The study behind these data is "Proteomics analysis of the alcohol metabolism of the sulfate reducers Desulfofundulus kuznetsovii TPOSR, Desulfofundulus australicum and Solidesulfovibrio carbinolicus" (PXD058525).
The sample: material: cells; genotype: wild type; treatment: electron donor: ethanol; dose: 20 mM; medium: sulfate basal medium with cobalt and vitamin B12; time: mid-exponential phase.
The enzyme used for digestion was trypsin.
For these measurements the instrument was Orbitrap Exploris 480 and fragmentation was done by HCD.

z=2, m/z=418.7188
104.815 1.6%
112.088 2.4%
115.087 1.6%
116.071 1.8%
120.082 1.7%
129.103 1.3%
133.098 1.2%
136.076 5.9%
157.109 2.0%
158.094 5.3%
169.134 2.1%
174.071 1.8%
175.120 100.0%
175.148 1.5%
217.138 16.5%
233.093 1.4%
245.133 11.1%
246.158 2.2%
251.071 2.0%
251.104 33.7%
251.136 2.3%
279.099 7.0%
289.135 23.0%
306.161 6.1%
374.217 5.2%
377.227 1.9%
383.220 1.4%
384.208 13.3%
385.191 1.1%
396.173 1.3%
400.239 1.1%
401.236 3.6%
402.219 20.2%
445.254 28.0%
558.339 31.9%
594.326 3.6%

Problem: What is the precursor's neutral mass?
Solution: The m/z less the proton mass (1.00728), all multiplied by 2, is 835.423 Da.

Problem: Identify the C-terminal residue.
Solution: Arginine, R.

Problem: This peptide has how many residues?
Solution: Its length is 7 residues.

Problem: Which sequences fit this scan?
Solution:
1. DYLAQAR (prob. 0.99)

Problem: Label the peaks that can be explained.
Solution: 175.120: y1; 251.104: a2; 558.339: y5; 445.254: y4; 279.099: b2; 136.076: immonium Y; 158.094: y1-17; 374.217: y3; 112.088: immonium R-17; 246.158: y2; 157.109: y1-18

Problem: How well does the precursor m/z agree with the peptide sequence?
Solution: Calculation gives m/z 418.7167, hence an error of +5.1 ppm.

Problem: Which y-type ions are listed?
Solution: y1, y2, y3, y4 and y5.